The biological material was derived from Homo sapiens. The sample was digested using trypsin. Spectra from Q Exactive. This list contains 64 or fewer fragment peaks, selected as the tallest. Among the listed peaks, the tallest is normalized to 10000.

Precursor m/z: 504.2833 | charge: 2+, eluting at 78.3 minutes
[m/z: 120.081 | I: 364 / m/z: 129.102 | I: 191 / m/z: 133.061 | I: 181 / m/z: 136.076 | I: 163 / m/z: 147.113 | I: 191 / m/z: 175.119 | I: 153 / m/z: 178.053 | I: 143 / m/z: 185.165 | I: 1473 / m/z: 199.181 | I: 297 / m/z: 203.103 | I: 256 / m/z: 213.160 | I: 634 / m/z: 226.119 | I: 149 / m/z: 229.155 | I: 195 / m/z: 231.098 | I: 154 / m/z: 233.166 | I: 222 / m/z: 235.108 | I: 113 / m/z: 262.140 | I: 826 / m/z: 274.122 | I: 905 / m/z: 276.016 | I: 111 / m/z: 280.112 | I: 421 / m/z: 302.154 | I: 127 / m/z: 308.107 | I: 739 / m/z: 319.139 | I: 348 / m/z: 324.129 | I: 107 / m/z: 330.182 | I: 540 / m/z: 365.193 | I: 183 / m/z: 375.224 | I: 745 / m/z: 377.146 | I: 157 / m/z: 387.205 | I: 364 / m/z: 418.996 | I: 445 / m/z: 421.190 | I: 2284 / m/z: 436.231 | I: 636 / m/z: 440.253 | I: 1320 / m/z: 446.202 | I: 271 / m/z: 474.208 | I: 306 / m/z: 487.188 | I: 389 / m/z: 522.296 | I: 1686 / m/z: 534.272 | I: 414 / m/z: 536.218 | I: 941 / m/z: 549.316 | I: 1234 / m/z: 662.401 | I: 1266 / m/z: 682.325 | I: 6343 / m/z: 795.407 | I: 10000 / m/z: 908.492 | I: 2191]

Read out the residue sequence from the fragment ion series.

The uncharged mass of the precursor at m/z 504.2833 (2+) is 1006.552 Da.

y ions: C-terminus first, starting mass water plus a proton (19.018):
y1 147.113: +128.095 = K
y2 262.140: +115.027 = D
y3 375.224: +113.084 = L/I
y4 522.296: +147.072 = F
y5 682.325: +160.029 = C(+57.02)
y6 795.407: +113.082 = L/I
y7 908.492: +113.085 = L/I
How far from the last y ion to MH+? 99.07 = V

The matched peptide reads VLIC(cam)FIDK and has a calculated mass of 1006.552 Da. The mass differences alone cannot distinguish L from I.

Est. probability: 99%
Assignments: 120.08 [F immonium], 129.10 [y_1-H2O], 147.11 [y_1], 185.17 [a_2], 213.16 [b_2], 262.14 [y_2], 274.12 [internal IC(cam)], 280.11 [internal C(cam)F-CO], 308.11 [internal C(cam)F], 375.22 [y_3], 387.21 [internal LIC(cam)], 421.19 [internal IC(cam)F], 522.30 [y_4], 534.27 [internal LIC(cam)F], 536.22 [internal C(cam)FID], 682.33 [y_5], 795.41 [y_6], 908.49 [y_7]